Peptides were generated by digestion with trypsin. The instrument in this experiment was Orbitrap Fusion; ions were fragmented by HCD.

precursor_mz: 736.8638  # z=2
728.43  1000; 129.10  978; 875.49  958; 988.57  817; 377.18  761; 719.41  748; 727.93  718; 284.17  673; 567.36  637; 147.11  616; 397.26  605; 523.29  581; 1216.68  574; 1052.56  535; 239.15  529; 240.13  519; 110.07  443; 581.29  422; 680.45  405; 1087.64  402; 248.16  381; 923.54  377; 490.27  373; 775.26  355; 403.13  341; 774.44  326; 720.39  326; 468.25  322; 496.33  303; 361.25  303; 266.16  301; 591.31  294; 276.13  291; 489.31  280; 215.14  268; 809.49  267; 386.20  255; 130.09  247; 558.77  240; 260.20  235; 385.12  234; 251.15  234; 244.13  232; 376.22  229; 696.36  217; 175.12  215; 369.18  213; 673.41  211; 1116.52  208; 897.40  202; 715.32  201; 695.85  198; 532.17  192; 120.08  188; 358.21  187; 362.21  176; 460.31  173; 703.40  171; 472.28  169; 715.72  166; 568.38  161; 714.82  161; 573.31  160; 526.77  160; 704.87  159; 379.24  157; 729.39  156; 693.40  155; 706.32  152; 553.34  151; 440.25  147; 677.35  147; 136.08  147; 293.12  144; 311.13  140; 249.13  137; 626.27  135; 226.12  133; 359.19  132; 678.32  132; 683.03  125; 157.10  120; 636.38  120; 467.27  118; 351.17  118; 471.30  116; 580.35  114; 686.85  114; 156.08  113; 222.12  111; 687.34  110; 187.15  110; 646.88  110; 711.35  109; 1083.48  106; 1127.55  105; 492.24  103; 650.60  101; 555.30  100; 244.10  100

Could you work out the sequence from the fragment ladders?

Precursor (2+) at m/z 736.8638: neutral mass 1471.713 Da.

y series, C-terminal residue first, counted from water plus a proton (19.018):
y1 147.11: +128.09 = K
y2 284.17: +137.06 = H
y3 397.26: +113.09 = L/I
y4 496.33: +99.07 = V
y5 567.36: +71.03 = A
y6 680.45: +113.09 = L/I
y7 809.49: +129.04 = E
y8 923.54: +114.05 = N
Last y -> MH+ (whole peptide): 549.18 = a gap that this step does not resolve

From these steps alone: (549.18 Da)NELAVLHK. Mass does not tell L from I, so L stands for either.

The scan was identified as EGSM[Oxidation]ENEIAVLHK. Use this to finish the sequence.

549.18 = EGSM[Oxidation]E (calculated 549.174)
Calculated mass 1471.698 Da; observed 1471.713 Da.

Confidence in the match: very strong
Annotated peaks:
m/z 110.07: H immonium
m/z 129.10: y1-18
m/z 130.09: y1-17
m/z 147.11: y1
m/z 266.16: y2-18
m/z 284.17: y2
m/z 397.26: y3
m/z 403.13: b4-18
m/z 496.33: y4
m/z 532.17: b5-18
m/z 567.36: y5
m/z 680.45: y6
m/z 775.26: b7-18
m/z 809.49: y7
m/z 923.54: y8